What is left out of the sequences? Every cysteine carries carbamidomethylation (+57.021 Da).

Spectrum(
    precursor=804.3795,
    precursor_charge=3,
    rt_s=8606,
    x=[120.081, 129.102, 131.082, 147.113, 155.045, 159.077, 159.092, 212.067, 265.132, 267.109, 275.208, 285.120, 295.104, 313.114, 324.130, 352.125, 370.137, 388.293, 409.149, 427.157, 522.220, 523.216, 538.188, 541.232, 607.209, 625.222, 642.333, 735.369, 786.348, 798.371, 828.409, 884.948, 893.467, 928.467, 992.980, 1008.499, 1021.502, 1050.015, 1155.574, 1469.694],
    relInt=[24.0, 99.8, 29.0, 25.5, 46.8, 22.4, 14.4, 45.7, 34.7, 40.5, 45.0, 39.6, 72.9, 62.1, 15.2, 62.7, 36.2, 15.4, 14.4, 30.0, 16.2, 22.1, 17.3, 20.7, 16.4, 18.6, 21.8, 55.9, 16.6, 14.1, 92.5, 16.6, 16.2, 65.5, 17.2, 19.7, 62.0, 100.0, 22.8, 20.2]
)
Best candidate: GN[Ammonia-loss]GTGGESIWGEKFDDENFIKK
Estimated confidence: 0.75
Peaks accounted for:
immonium F 120.081
y1-H2O 129.102
GT-CO internal 131.082
y1 147.113
b2 155.045
GT internal 159.077
immonium W 159.092
b3 212.067
y2 275.208
a4 285.120
b4-H2O 295.104
b4 313.114
b5-H2O 352.125
b5 370.137
y3 388.293
b6-H2O 409.149
b6 427.157
b7-H2O 538.188
b8-H2O 625.222
y10(2+) 642.333
y12(2+) 735.369
prec-H2O(3+) 798.371
y13(2+) 828.409
y14(2+) 884.948
y7 893.467
y15(2+) 928.467
y16(2+) 992.980
y8 1008.499
y17(2+) 1021.502
y18(2+) 1050.015
y9 1155.574

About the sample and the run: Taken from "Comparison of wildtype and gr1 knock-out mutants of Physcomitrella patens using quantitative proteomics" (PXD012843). The sample was obtained from Physcomitrium patens. Digestion protease: trypsin. Acquisition: HCD on Q Exactive.